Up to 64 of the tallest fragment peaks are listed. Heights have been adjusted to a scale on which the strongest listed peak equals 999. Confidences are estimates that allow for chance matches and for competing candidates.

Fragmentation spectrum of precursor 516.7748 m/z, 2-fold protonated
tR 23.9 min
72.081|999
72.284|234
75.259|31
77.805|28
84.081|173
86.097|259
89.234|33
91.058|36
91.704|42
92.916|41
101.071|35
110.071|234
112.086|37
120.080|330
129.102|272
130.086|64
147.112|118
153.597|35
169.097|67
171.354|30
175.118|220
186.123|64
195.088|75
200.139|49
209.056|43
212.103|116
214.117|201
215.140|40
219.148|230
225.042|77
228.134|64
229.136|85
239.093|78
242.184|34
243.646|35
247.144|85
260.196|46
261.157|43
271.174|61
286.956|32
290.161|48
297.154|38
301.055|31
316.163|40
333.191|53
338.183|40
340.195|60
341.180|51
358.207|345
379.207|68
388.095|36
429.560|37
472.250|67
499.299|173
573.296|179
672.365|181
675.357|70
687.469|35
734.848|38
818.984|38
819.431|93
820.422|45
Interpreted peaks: 147.11 y_1 +K, 261.16 y_2 +N, 358.21 y_3 +P, 472.25 y_4 +N, 573.30 y_5 +T, 672.37 y_6 +V, 819.43 y_7 +F, 214.12 b_3 +GGV, 129.10 y_1-H2O, 130.09 y_1-NH3, 340.20 y_3-H2O, 341.18 y_3-NH3, 186.12 a_3, 212.10 int(NP), 219.15 int(VF-CO), 247.14 int(VF), 72.08 Imm-V, 84.08 Imm-K-NH3, 120.08 Imm-F
First choice: GGVFVTNPNK - very high, 99%
Mods: none | Molecular formula: C46H73N13O14 | Calculated mass: 1031.5400 Da | Error: -4.8 ppm | Explained intensity: 56% | Backbone bonds with an ion: 7 of 9 | Protein match: Putative Ferredoxin-NADP(+) reductase (NITMOv2_2087, A0A0K2GCC5) | Protein positions: 315-324 | Taxon: Nitrospira moscoviensis | Order taken from the database: G1-V3

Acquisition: The sample derives from Nitrospira moscoviensis. Experimental condition: run type: fraction series; strain: M-1; genome: NZ_CP011801.1; material: cells; medium: NOB mineral salts medium with nitrite; setting: membrane bioreactor, steady state; extract: soluble protein fraction, high pH reversed-phase fractionated; fraction: high pH fraction 4. Proteolytic enzyme: trypsin. Which instrument? Q Exactive.